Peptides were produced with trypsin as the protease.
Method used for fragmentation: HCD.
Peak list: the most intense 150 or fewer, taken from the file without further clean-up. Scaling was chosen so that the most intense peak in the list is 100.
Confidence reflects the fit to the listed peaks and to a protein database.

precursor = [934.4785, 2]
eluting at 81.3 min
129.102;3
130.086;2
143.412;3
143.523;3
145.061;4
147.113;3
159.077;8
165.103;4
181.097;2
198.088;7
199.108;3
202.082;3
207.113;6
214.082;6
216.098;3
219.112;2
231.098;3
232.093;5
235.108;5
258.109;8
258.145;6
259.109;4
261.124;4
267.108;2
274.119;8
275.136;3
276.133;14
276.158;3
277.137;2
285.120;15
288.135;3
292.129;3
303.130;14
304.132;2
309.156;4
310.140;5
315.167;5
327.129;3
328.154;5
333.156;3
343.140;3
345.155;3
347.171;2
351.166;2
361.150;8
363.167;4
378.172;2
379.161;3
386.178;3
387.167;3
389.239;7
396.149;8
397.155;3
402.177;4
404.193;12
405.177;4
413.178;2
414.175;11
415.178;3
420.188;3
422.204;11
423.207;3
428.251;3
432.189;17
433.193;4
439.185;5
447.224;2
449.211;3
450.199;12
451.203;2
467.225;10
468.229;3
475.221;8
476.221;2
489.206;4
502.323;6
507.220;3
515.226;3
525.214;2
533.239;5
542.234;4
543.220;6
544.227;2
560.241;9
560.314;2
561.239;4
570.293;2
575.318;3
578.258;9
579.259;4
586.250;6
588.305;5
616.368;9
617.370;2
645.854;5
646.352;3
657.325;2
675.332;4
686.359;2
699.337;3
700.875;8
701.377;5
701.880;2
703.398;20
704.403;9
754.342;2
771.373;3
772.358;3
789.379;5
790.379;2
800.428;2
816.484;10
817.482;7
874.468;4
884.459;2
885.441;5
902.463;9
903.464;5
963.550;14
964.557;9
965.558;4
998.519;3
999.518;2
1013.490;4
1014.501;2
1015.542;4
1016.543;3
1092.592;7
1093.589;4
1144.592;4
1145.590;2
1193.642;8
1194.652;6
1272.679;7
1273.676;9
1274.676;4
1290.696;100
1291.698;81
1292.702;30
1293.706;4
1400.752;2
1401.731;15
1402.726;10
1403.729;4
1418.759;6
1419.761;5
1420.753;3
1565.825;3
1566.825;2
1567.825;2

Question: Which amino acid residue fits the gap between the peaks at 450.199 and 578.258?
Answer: Difference 128.059, in line with glutamine (Q) (residue mass 128.059).

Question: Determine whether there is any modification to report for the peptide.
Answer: None to report.

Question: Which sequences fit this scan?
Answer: ASGSFQPTEFLSNLLEK
Assignment confidence: high, 99%

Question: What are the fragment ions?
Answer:
147.113 y1+
276.158 y2+
389.239 y3+
502.323 y4+
616.368 y5+
703.398 y6+
816.484 y7+
963.550 y8+
1092.592 y9+
1193.642 y10+
1290.696 y11+
645.854 y11++
1418.759 y12+
1565.825 y13+
159.077 b2+
216.098 b3+
303.130 b4+
450.199 b5+
578.258 b6+
129.102 y1-H2O+
130.086 y1-NH3+
258.145 y2-H2O+
1272.679 y11-H2O+
1273.676 y11-NH3+
1400.752 y12-H2O+
1401.731 y12-NH3+
700.875 y12-H2O++
198.088 b3-H2O+
285.120 b4-H2O+
432.189 b5-H2O+
560.241 b6-H2O+
275.136 a4+
422.204 a5+
145.061 SG internal
181.097 PT-H2O internal
199.108 PT internal
202.082 SN internal
207.113 SF-CO internal
214.082 SGS-H2O internal
231.098 TE internal
232.093 SGS internal
235.108 SF internal
274.119 GSF-H2O internal
276.133 FQ internal
292.129 GSF internal
315.167 LSN internal
345.155 SFQ-H2O internal
363.167 SFQ internal
379.161 SGSF internal
420.188 GSFQ internal
428.251 LSNL internal
475.221 PTEF internal
588.305 PTEFL internal
675.332 PTEFLS internal
277.137 FQ internal iso1
304.132 b4+ iso1
423.207 a5+ iso1
433.193 b5-H2O+ iso1
451.203 b5+ iso1
476.221 PTEF internal iso1
579.259 b6+ iso1
617.370 y5+ iso1
646.352 y11++ iso1
701.377 y12-H2O++ iso1
701.880 y12-H2O++ iso2
704.403 y6+ iso1
817.482 y7+ iso1
964.557 y8+ iso1
965.558 y8+ iso2
1093.589 y9+ iso1
1194.652 y10+ iso1
1274.676 y11-NH3+ iso1
1291.698 y11+ iso1
1292.702 y11+ iso2
1293.706 y11+ iso3
1402.726 y12-NH3+ iso1
1403.729 y12-NH3+ iso2
1419.761 y12+ iso1
1420.753 y12+ iso2
1566.825 y13+ iso1
1567.825 y13+ iso2

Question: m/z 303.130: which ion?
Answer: m/z 303.130 is b4+: the first 4 residues (ASGS), charge 1+.

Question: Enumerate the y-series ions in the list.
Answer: y1, y2, y3, y4, y5, y6, y7, y8, y9, y10, y11, y12 and y13.

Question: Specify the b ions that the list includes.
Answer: b2, b3, b4, b5 and b6.

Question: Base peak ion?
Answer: The signal at m/z 1290.696 corresponds to y11+, namely the last 11 residues (PTEFLSNLLEK), charge 1+.